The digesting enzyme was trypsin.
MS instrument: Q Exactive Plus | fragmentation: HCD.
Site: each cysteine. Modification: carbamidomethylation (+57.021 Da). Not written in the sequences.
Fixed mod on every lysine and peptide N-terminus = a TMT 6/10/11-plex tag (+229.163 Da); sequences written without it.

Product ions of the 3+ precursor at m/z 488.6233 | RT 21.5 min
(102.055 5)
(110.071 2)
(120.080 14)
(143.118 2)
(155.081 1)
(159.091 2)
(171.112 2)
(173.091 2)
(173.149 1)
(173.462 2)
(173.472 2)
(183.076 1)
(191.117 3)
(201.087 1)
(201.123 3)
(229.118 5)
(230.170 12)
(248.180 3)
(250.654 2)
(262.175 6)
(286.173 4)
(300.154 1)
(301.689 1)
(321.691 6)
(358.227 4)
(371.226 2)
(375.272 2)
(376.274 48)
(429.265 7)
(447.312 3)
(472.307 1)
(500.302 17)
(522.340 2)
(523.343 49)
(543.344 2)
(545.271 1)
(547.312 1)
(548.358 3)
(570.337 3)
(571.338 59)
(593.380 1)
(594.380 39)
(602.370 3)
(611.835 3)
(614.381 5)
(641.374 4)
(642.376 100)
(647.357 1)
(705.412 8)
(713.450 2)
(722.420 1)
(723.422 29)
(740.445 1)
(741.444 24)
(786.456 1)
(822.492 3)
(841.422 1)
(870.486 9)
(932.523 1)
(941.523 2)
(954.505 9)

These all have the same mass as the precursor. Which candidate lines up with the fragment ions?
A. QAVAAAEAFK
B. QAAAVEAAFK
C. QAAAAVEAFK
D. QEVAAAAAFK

C. Count the b and y ions that match: 10 for A, 10 for B, 14 for C and 7 for D.

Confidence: 99%
Interpreted peaks: 102.055 immonium E | 120.080 immonium F | 143.118 int(AV-CO) | 171.112 int(AV) | 173.091 int(EA-CO) | 183.076 int(EA-H2O) | 201.087 int(EA) | 201.123 int(VE-CO) | 229.118 int(VE) | 230.170 tag ion | 262.175 y2²⁺ | 300.154 int(AVE) | 358.227 b1 | 376.274 y1 | 429.265 b2 | 472.307 a3 | 500.302 b3 | 523.343 y2 | 543.344 a4 | 571.338 b4 | 594.380 y3 | 614.381 a5 | 642.376 b5 | 705.412 y4-H2O | 713.450 a6 | 723.422 y4 | 741.444 b6 | 822.492 y5 | 870.486 b7 | 941.523 b8